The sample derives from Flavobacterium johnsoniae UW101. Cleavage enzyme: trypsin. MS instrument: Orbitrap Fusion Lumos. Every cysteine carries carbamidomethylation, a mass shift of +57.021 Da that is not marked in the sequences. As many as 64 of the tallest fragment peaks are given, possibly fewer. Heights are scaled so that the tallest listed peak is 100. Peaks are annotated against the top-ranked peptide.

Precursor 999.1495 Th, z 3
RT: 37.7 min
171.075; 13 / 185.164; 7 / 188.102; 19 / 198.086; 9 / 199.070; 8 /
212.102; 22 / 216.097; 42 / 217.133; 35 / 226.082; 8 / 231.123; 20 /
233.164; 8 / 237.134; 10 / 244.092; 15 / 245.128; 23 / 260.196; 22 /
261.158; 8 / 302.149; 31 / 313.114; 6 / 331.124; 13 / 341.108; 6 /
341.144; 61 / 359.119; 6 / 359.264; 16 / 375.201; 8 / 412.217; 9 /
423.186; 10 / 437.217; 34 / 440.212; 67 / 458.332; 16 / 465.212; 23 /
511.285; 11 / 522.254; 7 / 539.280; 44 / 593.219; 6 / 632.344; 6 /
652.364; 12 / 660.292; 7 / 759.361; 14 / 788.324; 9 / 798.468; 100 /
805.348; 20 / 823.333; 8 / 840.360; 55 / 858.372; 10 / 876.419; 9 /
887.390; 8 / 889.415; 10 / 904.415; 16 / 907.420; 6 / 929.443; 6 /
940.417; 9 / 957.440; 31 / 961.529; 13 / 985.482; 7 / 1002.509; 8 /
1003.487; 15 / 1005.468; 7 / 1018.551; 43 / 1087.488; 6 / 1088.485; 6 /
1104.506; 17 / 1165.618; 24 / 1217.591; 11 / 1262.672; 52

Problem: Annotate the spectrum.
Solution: 260.20 is y2 +IK, 359.26 is y3 +V, 458.33 is y4 +V, 798.47 is y7 +PNE, 961.53 is y8 +Y, 1018.55 is y9 +G, 1165.62 is y10 +F, 1262.67 is y11 +P, 216.10 is b2 +NT, 331.12 is b3 +D, 593.22 is b5 +FD, 858.37 is b7 +KH, 957.44 is b8 +V, 1104.51 is b9 +F, 1217.59 is b10 +L, 198.09 is b2-H2O, 199.07 is b2-NH3, 313.11 is b3-H2O, 840.36 is b7-H2O, 940.42 is b8-NH3, 1087.49 is b9-NH3, 188.10 is a2, 929.44 is a8, 212.10 is internal PN, 217.13 is internal PF-CO, 226.08 is internal NE-H2O, 233.16 is internal FL-CO, 237.13 is internal HV, 244.09 is internal NE, 245.13 is internal PF, 261.16 is internal FL, 302.15 is internal PFG, 341.11 is internal NED-H2O, 341.14 is internal PNE, 359.12 is internal NED, 375.20 is internal FLN, 440.21 is internal PNEV, 465.21 is internal PFGY, 539.28 is internal PNEVV, 652.36 is internal PNEVVI, 1088.49 is b9-NH3 M+1

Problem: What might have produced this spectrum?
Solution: NTDFDKHVFLNEDGTPFGYPNEVVIK
Conf.: 99%

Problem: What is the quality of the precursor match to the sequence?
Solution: A theoretical m/z of 999.1539 puts the error at -4.4 ppm.

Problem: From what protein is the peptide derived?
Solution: Beta-ketoacyl-acyl-carrier-protein synthase I (Fjoh_0446, A5FMT1), residues 19 to 44.

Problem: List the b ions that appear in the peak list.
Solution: b2, b3, b5, b7, b8, b9 and b10.